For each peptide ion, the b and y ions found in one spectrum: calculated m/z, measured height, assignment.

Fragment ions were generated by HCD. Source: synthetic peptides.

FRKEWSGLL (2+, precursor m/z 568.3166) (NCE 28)
(132.102,11) <y1+>
(245.186,14) <y2+>
(302.207,2) <y3+>
(304.177,5) <b2+>
(374.200,3) <b5++>
(389.239,2) <y4+>
(417.716,6) <b6++>
(432.272,2) <b3+>
(446.227,17) <b7++>
(502.769,100) <b8++>
(561.314,12) <b4+>
(575.319,2) <y5+>
(747.394,16) <b5+>
(832.456,3) <y7+>
(834.426,12) <b6+>
(891.447,27) <b7+>
(988.557,1) <y8+>
(1004.531,14) <b8+>

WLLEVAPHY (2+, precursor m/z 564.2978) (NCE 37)
(182.081,2) <y1+>
(300.171,23) <b2+>
(319.140,54) <y2+>
(416.193,100) <y3+>
(487.230,15) <y4+>
(542.297,1) <b4+>
(586.298,10) <y5+>
(715.341,10) <y6+>
(828.425,20) <y7+>
(941.509,5) <y8+>

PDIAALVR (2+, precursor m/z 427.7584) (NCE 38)
(175.119,42) <y1+>
(213.087,100) <b2+>
(274.187,7) <y2+>
(326.171,10) <b3+>
(387.271,9) <y3+>
(397.208,2) <b4+>
(458.309,33) <y4+>
(468.245,1) <b5+>
(529.346,76) <y5+>
(642.430,64) <y6+>
(757.457,73) <y7+>

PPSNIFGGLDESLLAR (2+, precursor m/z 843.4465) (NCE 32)
(175.119,38) <y1+>
(282.145,8) <b3+>
(396.188,30) <b4+>
(509.272,24) <b5+>
(559.356,17) <y5+>
(656.340,13) <b6+>
(688.399,30) <y6+>
(794.920,36) <y15++>
(803.426,14) <y7+>
(916.510,7) <y8+>
(973.531,26) <y9+>
(998.494,16) <b10+>
(1030.553,79) <y10+>
(1177.621,100) <y11+>
(1290.705,16) <y12+>
(1404.748,11) <y13+>
(1491.780,21) <y14+>
(1588.833,14) <y15+>

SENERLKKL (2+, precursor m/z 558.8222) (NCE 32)
(217.082,14) <b2+>
(260.197,37) <y2+>
(450.785,10) <y7++>
(493.275,58) <b8++>
(616.269,9) <b5+>
(786.520,8) <y6+>
(857.448,100) <b7+>
(900.562,18) <y7+>

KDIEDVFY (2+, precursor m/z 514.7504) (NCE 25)
(182.081,100) <y1+>
(244.129,1) <b2+>
(301.145,1) <b5++>
(329.150,37) <y2+>
(350.679,1) <b6++>
(357.213,2) <b3+>
(424.213,1) <b7++>
(428.218,1) <y3+>
(486.256,2) <b4+>
(543.245,1) <y4+>
(601.283,4) <b5+>
(700.351,36) <b6+>
(785.372,1) <y6+>
(847.420,40) <b7+>